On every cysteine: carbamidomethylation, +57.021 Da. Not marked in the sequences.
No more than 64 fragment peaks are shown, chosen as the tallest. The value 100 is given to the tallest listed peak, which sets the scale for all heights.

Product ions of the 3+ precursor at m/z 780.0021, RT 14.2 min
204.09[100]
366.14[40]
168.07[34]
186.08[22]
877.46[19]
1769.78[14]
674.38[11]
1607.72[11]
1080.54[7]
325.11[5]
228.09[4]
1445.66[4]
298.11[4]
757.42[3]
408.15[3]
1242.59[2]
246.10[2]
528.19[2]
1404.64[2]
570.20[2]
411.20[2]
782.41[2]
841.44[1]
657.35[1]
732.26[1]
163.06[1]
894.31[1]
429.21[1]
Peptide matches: none found
Precursor neutral mass: 2336.984 Da

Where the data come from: The peptides come from proteins digested with trypsin. The data were collected using HCD fragmentation.